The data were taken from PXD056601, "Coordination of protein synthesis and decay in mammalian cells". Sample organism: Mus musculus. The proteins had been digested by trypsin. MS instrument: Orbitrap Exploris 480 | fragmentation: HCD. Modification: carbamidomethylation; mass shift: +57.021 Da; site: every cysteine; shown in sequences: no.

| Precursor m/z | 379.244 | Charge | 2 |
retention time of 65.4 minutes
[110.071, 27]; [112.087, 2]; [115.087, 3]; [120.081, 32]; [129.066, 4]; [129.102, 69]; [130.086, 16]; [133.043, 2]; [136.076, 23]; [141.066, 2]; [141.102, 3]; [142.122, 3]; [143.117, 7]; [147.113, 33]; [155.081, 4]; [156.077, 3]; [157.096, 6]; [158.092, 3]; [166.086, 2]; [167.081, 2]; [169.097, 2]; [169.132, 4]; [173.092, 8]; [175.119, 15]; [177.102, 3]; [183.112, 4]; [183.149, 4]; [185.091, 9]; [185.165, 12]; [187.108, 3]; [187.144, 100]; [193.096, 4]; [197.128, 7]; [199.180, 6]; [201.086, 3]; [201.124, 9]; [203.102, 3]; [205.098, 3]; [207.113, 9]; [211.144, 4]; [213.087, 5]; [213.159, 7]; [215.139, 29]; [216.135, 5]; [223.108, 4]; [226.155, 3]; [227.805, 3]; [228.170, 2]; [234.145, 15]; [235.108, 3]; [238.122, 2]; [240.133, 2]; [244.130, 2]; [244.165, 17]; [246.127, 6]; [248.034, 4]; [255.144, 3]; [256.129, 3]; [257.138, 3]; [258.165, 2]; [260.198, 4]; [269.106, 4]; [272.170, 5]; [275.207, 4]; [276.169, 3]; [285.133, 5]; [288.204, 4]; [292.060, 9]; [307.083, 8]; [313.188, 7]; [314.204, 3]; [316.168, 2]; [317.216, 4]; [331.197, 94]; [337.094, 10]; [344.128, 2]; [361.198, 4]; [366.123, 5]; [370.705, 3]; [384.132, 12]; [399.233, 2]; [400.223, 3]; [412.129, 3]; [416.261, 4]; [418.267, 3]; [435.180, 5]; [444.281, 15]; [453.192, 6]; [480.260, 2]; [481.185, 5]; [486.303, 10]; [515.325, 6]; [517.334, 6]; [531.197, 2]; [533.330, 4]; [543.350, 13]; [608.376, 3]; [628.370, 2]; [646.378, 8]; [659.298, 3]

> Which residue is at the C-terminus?
Lysine (K).

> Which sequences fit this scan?
1. TLVIPSK 0.95

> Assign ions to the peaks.
147.11	y1
234.15	y2
331.20	y3
444.28	y4
543.35	y5
215.14	b2
314.20	b3
129.10	y1-H2O
130.09	y1-NH3
216.14	y2-H2O
313.19	y3-H2O
197.13	b2-H2O
187.14	a2

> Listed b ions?
b2 and b3.

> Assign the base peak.
The ion a2 gives the peak at m/z 187.144; it corresponds to the first 2 residues (TL), charge 1+, minus CO.

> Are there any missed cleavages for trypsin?
No.

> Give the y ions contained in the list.
y1, y2, y3, y4 and y5.